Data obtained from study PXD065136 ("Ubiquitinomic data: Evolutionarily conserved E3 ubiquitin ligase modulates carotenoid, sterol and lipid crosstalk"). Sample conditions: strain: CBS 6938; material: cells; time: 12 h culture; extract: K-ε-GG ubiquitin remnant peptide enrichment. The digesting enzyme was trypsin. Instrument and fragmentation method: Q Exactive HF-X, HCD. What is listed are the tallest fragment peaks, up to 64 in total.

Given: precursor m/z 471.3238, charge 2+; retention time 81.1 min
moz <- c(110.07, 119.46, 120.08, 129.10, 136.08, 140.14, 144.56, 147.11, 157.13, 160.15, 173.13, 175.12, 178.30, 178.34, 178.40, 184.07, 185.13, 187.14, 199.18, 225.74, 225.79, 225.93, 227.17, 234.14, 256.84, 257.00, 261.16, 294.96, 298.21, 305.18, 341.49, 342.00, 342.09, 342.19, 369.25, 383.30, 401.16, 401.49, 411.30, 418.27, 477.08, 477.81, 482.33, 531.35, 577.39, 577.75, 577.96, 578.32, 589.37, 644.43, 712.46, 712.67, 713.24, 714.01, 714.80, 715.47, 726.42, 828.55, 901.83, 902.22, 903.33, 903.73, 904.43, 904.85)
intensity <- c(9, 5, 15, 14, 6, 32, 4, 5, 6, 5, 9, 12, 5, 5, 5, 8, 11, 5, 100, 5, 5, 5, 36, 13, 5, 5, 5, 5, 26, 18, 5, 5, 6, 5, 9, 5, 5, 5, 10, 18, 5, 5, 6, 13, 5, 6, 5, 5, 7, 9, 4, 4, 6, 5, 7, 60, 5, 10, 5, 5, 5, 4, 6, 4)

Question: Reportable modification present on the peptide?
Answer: The answer is no.

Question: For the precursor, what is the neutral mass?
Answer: 940.633 Da, the result of (m/z minus 1.00728) times 2.

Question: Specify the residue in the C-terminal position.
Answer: That is lysine (K).

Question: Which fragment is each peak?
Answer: 147.11 [y1] | 234.14 [y2] | 305.18 [y3] | 418.27 [y4] | 531.35 [y5] | 644.43 [y6] | 715.47 [y7] | 828.55 [y8] | 227.17 [b2] | 298.21 [b3] | 411.30 [b4] | 129.10 [y1-H2O] | 199.18 [a2] | 383.30 [a4] | 157.13 [IA-CO internal] | 185.13 [IA internal]

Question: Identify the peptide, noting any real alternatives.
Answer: IIALILASK
Assignment confidence: confident

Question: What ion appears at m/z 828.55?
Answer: m/z 828.55 is due to y8, that is, the last 8 residues (IALILASK), charge 1+.

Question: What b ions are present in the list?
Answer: b2, b3 and b4.

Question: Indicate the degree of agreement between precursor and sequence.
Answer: With a calculated m/z of 471.3233, the error comes to +1.0 ppm.